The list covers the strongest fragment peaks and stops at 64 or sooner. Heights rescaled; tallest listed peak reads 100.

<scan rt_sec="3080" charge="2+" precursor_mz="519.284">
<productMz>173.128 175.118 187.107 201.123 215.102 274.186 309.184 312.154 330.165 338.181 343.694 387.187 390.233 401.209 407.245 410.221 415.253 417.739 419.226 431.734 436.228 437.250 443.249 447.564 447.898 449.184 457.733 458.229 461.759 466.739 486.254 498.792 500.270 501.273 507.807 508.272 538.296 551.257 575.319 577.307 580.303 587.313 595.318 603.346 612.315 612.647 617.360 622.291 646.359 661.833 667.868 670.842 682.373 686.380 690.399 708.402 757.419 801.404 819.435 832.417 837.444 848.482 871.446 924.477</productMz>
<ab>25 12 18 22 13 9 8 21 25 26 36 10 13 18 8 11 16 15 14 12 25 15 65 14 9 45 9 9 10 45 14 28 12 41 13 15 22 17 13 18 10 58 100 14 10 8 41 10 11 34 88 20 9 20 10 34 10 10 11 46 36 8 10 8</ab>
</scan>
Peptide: LSELGTVYR (confidence 99%)
Theoretical neutral mass: 1036.5553 Da; Bond coverage: 8 of 8; Order not shown by the fragments: none
Annotated peaks: {"173.128": "a2", "175.118": "y1", "201.123": "b2", "312.154": "b3-H2O", "330.165": "b3", "338.181": "y2", "387.187": "int. SELG", "410.221": "y7-H2O(2+)", "415.253": "a4", "419.226": "y7(2+)", "437.250": "y3", "443.249": "b4", "500.270": "b5", "538.296": "y4", "577.307": "y5-H2O", "595.318": "y5", "682.373": "b7-H2O", "708.402": "y6", "819.435": "y7-H2O", "837.444": "y7", "924.477": "y8"}

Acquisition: Protease for the digest: trypsin. The measurements used LTQ Orbitrap Velos as the mass spectrometer and CID for fragmentation.